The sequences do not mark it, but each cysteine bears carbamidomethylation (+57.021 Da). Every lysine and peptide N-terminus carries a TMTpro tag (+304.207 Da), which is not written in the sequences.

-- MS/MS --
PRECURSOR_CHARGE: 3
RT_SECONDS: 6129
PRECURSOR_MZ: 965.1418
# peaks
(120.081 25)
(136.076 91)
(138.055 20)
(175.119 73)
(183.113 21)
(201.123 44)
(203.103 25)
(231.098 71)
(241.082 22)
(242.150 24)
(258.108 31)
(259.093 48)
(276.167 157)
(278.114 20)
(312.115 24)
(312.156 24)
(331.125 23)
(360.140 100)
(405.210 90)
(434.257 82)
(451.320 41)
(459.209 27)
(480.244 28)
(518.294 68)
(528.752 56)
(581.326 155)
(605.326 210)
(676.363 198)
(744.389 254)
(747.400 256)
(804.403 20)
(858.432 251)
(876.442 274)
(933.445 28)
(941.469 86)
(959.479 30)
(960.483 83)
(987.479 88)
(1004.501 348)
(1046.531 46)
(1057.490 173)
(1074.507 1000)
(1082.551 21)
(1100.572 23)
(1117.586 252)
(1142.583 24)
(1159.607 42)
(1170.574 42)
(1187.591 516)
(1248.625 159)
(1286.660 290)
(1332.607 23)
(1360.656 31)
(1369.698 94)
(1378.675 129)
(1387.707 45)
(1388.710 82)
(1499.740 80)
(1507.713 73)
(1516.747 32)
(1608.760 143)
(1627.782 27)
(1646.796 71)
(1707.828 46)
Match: EFYNTDIVTEEMLQEAASLETR
Conf.: almost certain, 99%
Formula: C119[13C]7H198N28[15N]2O45S | Theoretical neutral mass: 2892.4024 Da | Mass error: +0.4 ppm | Explained intensity: 83% | Bonds covered: 21 of 21 | Species: Rattus norvegicus | Order not fixed by the main ion series: none
Ions assigned: imm F at 120.08, imm Y at 136.08, y1 at 175.12, internal-VT-18 at 183.11, internal-VT at 201.12, internal-TE-28 at 203.10, internal-TE at 231.10, internal-EE-18 at 241.08, internal-LQ at 242.15, internal-QE at 258.11, internal-EE at 259.09, y2 at 276.17, internal-YN at 278.11, internal-NTD at 331.13, internal-TEE at 360.14, y3 at 405.21, b1 at 434.26, internal-VTEE at 459.21, y4 at 518.29, b2 at 581.33, y5 at 605.33, y6 at 676.36, b3 at 744.39, y7 at 747.40, b4 at 858.43, y8 at 876.44, b5-18 at 941.47, b5 at 959.48, y9-17 at 987.48, y9 at 1004.50, b6-17 at 1057.49, b6 at 1074.51, y10 at 1117.59, b7-17 at 1170.57, b7 at 1187.59, y11 at 1248.63, b8 at 1286.66, b9-18 at 1369.70, b9 at 1387.71, b10 at 1516.75, b11-18 at 1627.78

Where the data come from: The sample originates from Rattus norvegicus. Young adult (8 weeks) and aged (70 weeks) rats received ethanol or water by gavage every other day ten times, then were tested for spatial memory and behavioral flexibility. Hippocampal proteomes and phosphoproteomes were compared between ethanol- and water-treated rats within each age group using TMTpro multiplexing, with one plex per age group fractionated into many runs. Sample details: material: hippocampus; time: young adult (8 weeks old at start); tmt mix: ethanol gavage and water gavage rats; fraction: 13. Peptides were produced with trypsin as the protease. Spectra from Q Exactive HF.